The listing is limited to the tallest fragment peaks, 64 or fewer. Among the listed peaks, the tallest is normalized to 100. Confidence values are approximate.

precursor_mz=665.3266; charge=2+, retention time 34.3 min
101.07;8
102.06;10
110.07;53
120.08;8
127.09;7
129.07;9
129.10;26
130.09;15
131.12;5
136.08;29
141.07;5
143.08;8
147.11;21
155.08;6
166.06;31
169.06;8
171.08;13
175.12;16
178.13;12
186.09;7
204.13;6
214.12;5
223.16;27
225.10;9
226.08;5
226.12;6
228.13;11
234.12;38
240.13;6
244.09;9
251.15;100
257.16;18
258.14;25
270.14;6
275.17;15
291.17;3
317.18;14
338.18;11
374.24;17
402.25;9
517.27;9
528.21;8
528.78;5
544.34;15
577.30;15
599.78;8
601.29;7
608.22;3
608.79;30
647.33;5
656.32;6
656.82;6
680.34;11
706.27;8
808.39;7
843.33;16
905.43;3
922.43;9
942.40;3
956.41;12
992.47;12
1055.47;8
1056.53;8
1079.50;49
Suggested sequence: LHSSDMN[Deamidated]GLVQK, 95%
Precursor mass error: -0.6 ppm; Matched intensity: 58%; Bond coverage: 9 of 11; Protein's organism: Homo sapiens
What each peak is: imm. Q (101.07); imm. H (110.07); y1-H2O (129.10); y1-NH3 (130.09); y1 (147.11); a2 (223.16); int HS (225.10); int VQ (228.13); b2 (251.15); y2-H2O (257.16); y2-NH3 (258.14); y2 (275.17); b3 (338.18); y3 (374.24); y5 (544.34); y11-H2O(2+) (599.78); y11(2+) (608.79); p-H2O(2+) (656.32); p-H2O(2+) 13C (656.82); b8 (843.33); y8 (905.43); b9 (956.41); y9 (992.47); b10 (1055.47); y10 (1079.50)

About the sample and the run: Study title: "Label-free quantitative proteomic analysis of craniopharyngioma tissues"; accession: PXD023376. Sample species: Homo sapiens. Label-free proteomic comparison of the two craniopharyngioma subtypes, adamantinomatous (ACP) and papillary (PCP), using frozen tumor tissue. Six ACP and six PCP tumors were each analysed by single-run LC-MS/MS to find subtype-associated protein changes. The sample: material: tumor tissue; clinical group: papillary craniopharyngioma. The protease here was trypsin. Instrument and fragmentation method: Q Exactive Plus, HCD.